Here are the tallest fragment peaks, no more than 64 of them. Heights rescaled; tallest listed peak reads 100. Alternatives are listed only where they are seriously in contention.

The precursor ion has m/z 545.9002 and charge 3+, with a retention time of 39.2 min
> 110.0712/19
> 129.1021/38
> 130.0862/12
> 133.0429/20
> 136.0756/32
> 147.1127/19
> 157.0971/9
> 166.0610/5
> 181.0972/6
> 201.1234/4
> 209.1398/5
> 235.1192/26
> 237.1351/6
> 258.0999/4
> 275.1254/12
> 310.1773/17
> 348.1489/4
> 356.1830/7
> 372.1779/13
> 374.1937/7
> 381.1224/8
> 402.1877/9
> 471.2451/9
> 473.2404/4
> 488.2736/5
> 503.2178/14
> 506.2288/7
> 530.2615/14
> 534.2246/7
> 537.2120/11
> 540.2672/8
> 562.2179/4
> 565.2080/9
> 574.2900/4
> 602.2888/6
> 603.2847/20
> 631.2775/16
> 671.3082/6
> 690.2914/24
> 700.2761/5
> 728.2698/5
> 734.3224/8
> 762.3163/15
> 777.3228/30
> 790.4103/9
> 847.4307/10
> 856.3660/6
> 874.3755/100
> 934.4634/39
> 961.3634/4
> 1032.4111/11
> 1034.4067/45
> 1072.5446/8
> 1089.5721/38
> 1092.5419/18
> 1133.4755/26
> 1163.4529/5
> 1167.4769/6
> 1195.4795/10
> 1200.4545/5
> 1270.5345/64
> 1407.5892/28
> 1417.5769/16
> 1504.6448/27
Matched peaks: 147.1127 y1 +K, 310.1773 y2 +Y, 473.2404 y3 +Y, 530.2615 y4 +G, 690.2914 y5 +C[Carbamidomethyl], 777.3228 y6 +S, 874.3755 y7 +P, 1034.4067 y8 +C[Carbamidomethyl], 1133.4755 y9 +V, 1270.5345 y10 +H, 1407.5892 y11 +H, 1504.6448 y12 +P, 503.2178 b4, 602.2888 b5 +V, 762.3163 b6 +C[Carbamidomethyl], 1163.4529 b10, 129.1021 y1-H2O, 130.0862 y1-NH3, 856.3660 y7-H2O, 348.1489 b3-H2O, 574.2900 a5, 734.3224 a6, 209.1398 internal HV-CO, 235.1192 internal PH, 237.1351 internal HV, 275.1254 internal HH, 372.1779 internal PHH, 374.1937 internal HHV, 381.1224 internal C[Carbamidomethyl]GY, 471.2451 internal PHHV, 534.2246 internal HHVC[Carbamidomethyl], 565.2080 internal PSC[Carbamidomethyl]GY, 631.2775 internal PHHVC[Carbamidomethyl], 728.2698 internal PSC[Carbamidomethyl]GYY, 110.0712 imm H, 133.0429 imm C(cam), 136.0756 imm Y
Best candidate: MPHHVC[Carbamidomethyl]PSC[Carbamidomethyl]GYYK [0.99]
Modified residues: carbamidomethylation on C6 and carbamidomethylation on C9; Molecular formula: C71H102N20O19S3; Theoretical neutral mass: 1634.6792 Da; Share of listed intensity explained: 71%; Cleavages seen: 12 of 12; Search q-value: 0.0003; Stretches of unproven order: none

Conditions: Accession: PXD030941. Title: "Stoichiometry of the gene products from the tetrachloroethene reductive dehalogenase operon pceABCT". The protease used was trypsin. MS/MS acquired on Orbitrap Exploris 480.